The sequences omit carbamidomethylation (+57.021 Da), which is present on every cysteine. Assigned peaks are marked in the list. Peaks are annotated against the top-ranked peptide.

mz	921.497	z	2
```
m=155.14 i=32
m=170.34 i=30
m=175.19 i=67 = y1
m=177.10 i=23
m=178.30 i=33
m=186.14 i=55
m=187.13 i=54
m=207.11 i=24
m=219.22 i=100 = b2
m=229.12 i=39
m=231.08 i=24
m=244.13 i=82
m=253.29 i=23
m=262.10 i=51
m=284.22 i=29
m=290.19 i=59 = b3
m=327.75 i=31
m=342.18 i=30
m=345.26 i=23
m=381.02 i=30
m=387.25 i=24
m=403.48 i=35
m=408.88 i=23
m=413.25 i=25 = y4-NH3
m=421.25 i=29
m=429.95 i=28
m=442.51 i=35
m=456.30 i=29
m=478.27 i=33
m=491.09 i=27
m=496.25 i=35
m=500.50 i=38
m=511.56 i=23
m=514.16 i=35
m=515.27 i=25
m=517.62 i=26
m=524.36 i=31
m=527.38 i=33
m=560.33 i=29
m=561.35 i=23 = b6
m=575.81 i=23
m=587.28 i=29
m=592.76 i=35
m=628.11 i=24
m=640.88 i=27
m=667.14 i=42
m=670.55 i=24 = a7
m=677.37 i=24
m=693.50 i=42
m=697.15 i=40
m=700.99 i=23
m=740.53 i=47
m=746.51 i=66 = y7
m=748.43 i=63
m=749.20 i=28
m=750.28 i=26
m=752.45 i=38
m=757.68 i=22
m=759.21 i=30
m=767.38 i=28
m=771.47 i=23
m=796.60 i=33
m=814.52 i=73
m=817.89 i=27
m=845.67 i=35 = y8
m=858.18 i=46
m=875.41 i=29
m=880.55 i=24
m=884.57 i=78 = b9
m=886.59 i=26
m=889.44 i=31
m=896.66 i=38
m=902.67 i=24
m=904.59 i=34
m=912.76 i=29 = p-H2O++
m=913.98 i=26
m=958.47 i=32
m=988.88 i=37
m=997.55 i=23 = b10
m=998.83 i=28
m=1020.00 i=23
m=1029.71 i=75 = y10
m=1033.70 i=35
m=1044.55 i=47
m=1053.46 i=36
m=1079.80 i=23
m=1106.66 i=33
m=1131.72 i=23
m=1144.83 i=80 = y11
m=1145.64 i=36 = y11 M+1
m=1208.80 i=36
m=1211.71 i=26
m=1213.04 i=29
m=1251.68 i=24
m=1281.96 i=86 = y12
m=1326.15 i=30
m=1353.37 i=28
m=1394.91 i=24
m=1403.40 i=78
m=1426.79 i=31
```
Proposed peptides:
- FAALSAHDALVQTSAALR (prob. 99%)
Modified residues: none; Formula: C81H132N24O25; Monoisotopic mass: 1840.9795 Da; Share of listed intensity explained: 22%; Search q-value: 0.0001; Organism: Deinococcus radiodurans; Measured neutral mass: 1840.979 Da; Residues the ladder does not order: F1-A2, L4-A6, Q12-L17

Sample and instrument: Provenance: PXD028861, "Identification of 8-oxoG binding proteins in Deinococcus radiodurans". Organism: Deinococcus radiodurans R1 = ATCC 13939 = DSM 20539. Sample details: strain: R1 (ATCC 13939); material: whole-cell lysate; genotype: wild type; treatment: 8-oxoG-modified RNA bait; medium: TGY; time: harvested at OD600 0.8; extract: RNA affinity pull-down eluate. The protein sample was treated with trypsin for digestion. MS/MS fragmentation: HCD. Low-resolution MS/MS; allow 0.5 m/z on fragment masses.